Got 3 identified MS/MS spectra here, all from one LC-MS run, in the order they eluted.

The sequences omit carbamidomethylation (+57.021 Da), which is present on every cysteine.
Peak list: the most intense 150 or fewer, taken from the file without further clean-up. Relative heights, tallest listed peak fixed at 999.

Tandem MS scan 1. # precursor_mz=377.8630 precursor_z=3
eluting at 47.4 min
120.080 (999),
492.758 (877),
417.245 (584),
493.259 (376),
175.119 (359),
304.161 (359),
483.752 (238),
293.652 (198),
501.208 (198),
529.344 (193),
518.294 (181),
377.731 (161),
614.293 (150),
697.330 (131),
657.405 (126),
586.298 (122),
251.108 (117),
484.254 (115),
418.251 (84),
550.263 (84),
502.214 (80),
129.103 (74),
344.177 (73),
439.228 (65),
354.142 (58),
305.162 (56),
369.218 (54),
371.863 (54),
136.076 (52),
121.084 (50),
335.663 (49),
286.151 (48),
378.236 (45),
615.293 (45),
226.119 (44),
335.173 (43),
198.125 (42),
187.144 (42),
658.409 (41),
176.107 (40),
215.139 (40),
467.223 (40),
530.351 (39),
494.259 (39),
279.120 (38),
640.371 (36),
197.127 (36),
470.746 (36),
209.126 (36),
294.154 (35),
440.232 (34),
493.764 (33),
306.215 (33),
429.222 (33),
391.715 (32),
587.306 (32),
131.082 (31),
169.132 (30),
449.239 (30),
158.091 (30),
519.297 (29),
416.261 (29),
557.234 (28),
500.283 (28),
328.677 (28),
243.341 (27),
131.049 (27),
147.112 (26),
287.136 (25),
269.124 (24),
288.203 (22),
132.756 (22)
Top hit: EMKPQTIER
Estimated confidence: confident, 98%
Matched peaks:
y1-NH3	158.091
y1	175.119
y3++	209.126
y2-H2O	286.151
y2-NH3	287.136
y2	304.161
y2 iso1	305.162
parent-H2O+++	371.863
y3	417.245
y3 iso1	418.251
y4-H2O	500.283
y4	518.294
y4 iso1	519.297
a5	586.298
a5 iso1	587.306
b5	614.293
b5 iso1	615.293
b6-H2O	697.330

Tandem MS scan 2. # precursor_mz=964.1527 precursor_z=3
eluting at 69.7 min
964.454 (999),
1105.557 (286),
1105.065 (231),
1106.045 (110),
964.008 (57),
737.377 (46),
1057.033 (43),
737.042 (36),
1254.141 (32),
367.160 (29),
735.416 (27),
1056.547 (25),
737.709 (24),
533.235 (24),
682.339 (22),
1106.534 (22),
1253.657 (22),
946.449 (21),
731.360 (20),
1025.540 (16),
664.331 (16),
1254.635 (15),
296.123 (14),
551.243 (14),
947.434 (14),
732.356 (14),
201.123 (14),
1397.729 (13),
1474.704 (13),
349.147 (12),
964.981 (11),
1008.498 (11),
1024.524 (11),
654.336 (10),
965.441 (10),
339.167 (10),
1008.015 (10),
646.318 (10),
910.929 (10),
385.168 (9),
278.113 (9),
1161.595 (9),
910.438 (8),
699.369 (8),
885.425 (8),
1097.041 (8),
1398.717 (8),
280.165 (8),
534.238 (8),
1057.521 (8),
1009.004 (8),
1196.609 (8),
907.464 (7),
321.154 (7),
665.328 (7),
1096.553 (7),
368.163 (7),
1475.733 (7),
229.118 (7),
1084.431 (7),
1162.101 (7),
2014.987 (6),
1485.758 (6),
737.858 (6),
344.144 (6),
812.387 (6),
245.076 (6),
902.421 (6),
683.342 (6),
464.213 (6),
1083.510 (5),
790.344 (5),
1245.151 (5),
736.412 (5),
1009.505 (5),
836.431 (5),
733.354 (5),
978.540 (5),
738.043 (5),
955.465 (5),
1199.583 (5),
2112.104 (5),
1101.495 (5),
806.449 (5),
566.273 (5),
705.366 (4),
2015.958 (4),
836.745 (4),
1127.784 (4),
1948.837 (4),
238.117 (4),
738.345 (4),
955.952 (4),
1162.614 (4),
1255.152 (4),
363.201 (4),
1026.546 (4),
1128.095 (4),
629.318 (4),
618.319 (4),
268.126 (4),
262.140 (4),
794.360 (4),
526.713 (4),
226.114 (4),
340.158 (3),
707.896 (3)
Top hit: EPSAPSIPPPAYQASPAGGHATAPPTPAPR
Estimated confidence: fairly confident, 90%
Matched peaks:
int(SI)	201.123
b3-H2O	296.123
int(PPPA)	363.201
b4-H2O	367.160
b4-H2O iso1	368.163
b4	385.168
b5-H2O	464.213
b6-H2O	551.243
b7-H2O	664.331
b7-H2O iso1	665.328
b7	682.339
b7 iso1	683.342
y15++	699.369
y7	735.416
y8	806.449
y10	978.540
y21++	1008.015
y22++	1056.547
y23-NH3++	1096.553
y23++	1105.065
y24++	1161.595
y24++ iso1	1162.101
y25-NH3++	1196.609
y26-NH3++	1245.151
y26++	1253.657
y15	1397.729
b15-H2O	1475.733
y21	2014.987
y22	2112.104

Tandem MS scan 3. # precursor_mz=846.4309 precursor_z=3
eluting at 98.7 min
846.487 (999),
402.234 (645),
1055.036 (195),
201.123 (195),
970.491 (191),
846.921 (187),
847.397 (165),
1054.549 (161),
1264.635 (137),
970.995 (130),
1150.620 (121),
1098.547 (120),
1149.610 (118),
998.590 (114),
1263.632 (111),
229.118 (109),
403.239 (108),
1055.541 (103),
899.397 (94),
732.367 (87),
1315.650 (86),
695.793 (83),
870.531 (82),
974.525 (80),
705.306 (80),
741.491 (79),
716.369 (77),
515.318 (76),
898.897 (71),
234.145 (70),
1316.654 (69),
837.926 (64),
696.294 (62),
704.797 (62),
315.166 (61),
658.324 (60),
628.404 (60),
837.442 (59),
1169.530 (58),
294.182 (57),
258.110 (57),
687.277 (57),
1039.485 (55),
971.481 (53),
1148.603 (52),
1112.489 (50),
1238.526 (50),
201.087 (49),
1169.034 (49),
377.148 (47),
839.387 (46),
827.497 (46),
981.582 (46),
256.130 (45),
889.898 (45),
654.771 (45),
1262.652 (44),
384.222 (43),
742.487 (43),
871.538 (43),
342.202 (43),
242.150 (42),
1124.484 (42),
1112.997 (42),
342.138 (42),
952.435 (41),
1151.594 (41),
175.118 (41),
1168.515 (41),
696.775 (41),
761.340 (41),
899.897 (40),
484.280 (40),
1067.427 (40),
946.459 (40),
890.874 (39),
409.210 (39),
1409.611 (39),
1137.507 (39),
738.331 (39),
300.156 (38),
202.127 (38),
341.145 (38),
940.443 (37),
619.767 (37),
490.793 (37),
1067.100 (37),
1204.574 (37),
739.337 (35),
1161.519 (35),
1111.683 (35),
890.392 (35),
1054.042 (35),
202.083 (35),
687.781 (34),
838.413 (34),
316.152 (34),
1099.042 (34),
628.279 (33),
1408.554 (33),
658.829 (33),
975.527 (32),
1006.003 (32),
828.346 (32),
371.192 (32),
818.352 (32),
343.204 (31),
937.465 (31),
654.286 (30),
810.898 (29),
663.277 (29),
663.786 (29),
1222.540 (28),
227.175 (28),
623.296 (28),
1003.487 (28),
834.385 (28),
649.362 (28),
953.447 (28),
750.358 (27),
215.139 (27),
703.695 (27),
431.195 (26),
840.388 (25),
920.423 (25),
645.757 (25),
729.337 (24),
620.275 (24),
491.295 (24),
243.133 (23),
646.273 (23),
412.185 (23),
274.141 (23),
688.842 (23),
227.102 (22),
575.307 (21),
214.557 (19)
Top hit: NGPGFHNDIDGNSTIQELLIPASK
Estimated confidence: fairly confident, 90%
Matched peaks:
y2	234.145
int(PAS)	256.130
int(IQE)	371.192
y4-H2O	384.222
y4	402.234
y4 iso1	403.239
int(IQEL)	484.280
y9-H2O++	490.793
y9-H2O++ iso1	491.295
y5	515.318
b12++	619.767
b12++ iso1	620.275
y6	628.404
b13-H2O++	654.286
b13-NH3++	654.771
b13++	663.277
b14-H2O++	704.797
y7	741.491
y7 iso1	742.487
b15-H2O++	761.340
b16++	834.385
y8	870.531
y8 iso1	871.538
b17-H2O++	889.898
b17-H2O++ iso1	890.392
b17++	898.897
b17++ iso1	899.397
b17++ iso2	899.897
b9	952.435
y9-NH3	981.582
y9	998.590
b19-NH3++	1003.487
y10	1111.683
b11	1124.484
b12	1238.526

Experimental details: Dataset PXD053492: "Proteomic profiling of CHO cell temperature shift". The sample under study is from Cricetulus griseus. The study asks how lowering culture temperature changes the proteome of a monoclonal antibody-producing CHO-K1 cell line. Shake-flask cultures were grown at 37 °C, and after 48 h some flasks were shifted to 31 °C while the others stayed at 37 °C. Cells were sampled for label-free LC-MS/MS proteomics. The sample: strain: CHO-K1 (monoclonal antibody producing); material: cells; medium: SFM-II; treatment: temperature shift to 31 °C. The peptides come from proteins digested with trypsin. Measured on Orbitrap Eclipse (HCD).